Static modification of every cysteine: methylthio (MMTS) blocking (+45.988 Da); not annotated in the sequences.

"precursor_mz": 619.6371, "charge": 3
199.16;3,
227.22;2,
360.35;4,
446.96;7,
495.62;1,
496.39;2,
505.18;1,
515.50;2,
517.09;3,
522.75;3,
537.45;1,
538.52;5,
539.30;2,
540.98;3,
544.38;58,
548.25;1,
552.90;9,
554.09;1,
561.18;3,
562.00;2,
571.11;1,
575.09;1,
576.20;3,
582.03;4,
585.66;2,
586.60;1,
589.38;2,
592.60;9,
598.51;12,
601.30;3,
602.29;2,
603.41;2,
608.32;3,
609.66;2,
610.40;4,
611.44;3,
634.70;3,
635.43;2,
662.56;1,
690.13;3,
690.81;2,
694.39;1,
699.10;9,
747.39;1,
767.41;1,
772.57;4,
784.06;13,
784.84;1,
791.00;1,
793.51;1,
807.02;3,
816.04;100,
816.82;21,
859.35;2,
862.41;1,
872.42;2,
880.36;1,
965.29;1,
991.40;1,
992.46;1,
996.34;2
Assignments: 199.16 = a2 | 446.96 = y7²⁺ | 544.38 = y14³⁺ | 634.70 = y11²⁺ | 699.10 = y12²⁺ | 772.57 = y13²⁺ | 807.02 = y14-H2O²⁺ | 816.04 = y14²⁺
Ranked matches:
* LISM(ox)QM(ox)GGDLGEVYRR, very strong, 99%
Modifications: oxidation on M4 and oxidation on M6
Formula: C77H129N23O26S2
Mass error: -1.4 ppm
Intensity explained: 54%
Neutral mass: 1855.889 Da
Order not shown by the fragments: M6-D9, L10-R16

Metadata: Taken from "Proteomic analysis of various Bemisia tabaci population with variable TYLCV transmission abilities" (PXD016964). organism=Bemisia tabaci. Sample details: material: whole adult insects; medium: cotton seedlings. Cleavage enzyme: trypsin. For these measurements the instrument was LTQ Orbitrap Velos. Expect fragment mass errors of up to 0.5 m/z.